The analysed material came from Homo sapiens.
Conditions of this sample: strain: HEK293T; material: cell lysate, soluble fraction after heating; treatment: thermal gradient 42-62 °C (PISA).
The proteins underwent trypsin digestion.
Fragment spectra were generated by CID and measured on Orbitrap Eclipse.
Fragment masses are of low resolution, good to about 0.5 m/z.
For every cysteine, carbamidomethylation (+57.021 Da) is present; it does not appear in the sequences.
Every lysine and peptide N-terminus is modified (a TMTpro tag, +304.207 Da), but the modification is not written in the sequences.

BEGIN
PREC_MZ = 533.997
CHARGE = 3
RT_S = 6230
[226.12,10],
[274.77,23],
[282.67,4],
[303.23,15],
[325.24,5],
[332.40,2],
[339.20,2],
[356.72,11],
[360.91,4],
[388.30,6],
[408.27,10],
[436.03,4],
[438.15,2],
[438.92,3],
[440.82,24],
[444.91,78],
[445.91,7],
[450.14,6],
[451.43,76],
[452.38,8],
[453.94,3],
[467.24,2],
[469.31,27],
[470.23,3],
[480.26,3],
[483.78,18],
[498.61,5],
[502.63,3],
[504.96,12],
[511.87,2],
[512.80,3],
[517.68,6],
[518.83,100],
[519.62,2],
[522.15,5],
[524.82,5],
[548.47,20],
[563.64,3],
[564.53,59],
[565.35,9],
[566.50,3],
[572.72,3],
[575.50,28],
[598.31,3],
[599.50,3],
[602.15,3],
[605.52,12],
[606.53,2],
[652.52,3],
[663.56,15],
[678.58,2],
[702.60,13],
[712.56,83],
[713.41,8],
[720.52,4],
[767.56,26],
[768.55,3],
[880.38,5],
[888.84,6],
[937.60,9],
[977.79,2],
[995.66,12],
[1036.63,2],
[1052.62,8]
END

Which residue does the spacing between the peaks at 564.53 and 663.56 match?
With a residue mass of 99.07, valine (V) matches the gap of 99.03.

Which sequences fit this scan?
* M[Oxidation]FLPQVIK, probability 0.98

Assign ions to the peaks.
  518.83 b6 2+
  712.56 b3
  444.91 y5 2+
  451.43 y1
  564.53 y2
  469.31 b5 2+
  663.56 y3
  565.35 y2 isotope
  937.60 b5
  713.41 b3 isotope
  599.50 b2
  1036.63 b6
  332.40 y3 2+

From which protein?
Methionine synthase (MTR, Q99707), residues 728 to 735.

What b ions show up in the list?
b2, b3, b5 and b6.

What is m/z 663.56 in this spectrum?
mz=663.56; ion=y3; description=the last 3 residues (VIK), charge 1+

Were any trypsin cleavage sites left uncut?
No.